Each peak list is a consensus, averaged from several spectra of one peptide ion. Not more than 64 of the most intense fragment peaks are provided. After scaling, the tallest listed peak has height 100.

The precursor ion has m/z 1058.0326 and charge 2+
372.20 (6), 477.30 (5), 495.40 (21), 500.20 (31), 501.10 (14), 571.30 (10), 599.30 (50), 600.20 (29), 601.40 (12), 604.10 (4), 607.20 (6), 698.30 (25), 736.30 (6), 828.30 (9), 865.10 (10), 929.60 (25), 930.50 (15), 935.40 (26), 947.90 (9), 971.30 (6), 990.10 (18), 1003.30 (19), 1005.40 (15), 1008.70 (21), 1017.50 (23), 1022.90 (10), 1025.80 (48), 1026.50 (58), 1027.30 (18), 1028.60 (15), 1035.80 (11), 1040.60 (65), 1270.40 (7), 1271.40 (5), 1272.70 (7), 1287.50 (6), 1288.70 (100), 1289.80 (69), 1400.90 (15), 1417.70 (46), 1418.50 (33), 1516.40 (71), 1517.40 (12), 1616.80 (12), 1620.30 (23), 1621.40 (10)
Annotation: 495.40 = y4, 828.30 = y7 +YGI, 929.60 = y8 +T, 1028.60 = y9 +V, 1288.70 = y11 +PY, 1417.70 = y12 +E, 1516.40 = y13 +V, 372.20 = b3 +E[-18.0106]M[+15.9949]L, 500.20 = b4 +Q, 599.30 = b5 +V, 698.30 = b6 +V, 1287.50 = b11, 477.30 = y4-H2O, 571.30 = a5, 930.50 = y8 isotope, 1289.80 = y11 isotope, 1418.50 = y12 isotope, 1517.40 = y13 isotope
Best match: E[-18.0106]M[+15.9949]LQVVEPYVTYGIPNHK
Conf.: secure, 99%
Formula: C97H147N23O28S; Calculated mass: 2114.0507 Da; Share of listed intensity explained: 52%; Bond coverage: 9 of 17; Taxon: Schizosaccharomyces pombe; Order not fixed by the main ion series: E1-L3, P8-Y9, Y12-I14, P15-K18

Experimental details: This sample is of Schizosaccharomyces pombe origin. Frag. method: CID. Fragment masses are of low resolution, good to about 0.5 m/z.